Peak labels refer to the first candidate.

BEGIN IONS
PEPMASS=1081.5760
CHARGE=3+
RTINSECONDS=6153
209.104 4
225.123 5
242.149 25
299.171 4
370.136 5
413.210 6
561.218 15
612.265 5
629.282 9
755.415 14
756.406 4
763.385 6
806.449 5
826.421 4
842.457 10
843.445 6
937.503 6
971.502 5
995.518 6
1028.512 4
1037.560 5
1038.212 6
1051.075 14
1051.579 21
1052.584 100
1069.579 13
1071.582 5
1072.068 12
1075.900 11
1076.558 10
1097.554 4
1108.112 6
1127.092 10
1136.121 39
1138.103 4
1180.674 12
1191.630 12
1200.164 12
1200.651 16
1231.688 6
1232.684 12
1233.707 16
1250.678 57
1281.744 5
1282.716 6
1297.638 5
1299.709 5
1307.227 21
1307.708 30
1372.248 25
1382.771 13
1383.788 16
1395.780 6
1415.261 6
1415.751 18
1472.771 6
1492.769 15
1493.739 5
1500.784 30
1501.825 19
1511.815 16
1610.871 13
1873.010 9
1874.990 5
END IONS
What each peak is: 225.123 -> b2-NH3; 242.149 -> b2; 299.171 -> b3; 413.210 -> b4; 612.265 -> b6-NH3; 629.282 -> b6; 755.415 -> y7; 756.406 -> y14^2+; 842.457 -> y8; 937.503 -> y9-H2O; 1028.512 -> b10; 1051.075 -> y19^2+; 1051.579 -> y19^2+ iso1; 1052.584 -> y10; 1136.121 -> y21^2+; 1180.674 -> y11; 1191.630 -> b22-H2O^2+; 1200.164 -> y22^2+; 1200.651 -> b22^2+; 1250.678 -> y23^2+; 1281.744 -> y12; 1307.227 -> y24^2+; 1382.771 -> y13; 1415.261 -> y26^2+; 1415.751 -> y26^2+ iso1; 1500.784 -> y28^2+; 1511.815 -> y14; 1610.871 -> y15; 1873.010 -> y17
Interpretation: LQGNSEITQGILDYVVETTKPISPANQGIR as its M+1 isotope
Conf.: 90%
Modifications: none
Matched intensity: 62%
Bonds covered: 18 of 29
Source protein: Krev interaction trapped protein 1 (KRIT1, O00522)
Measured neutral mass: 3241.706 Da (M+1 peak)
Residues whose order the peaks leave open: L1-Q2, S5-E6, L12-D13, Y14-V15, P21-I22, P24-R30

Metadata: organism=Homo sapiens. The sample: strain: NB4; material: cells; medium: RPMI-1640; method: label-free nanoLC-MS/MS, Q Exactive, Top10 HCD. The proteins had been digested by trypsin. Ions fragmented via HCD.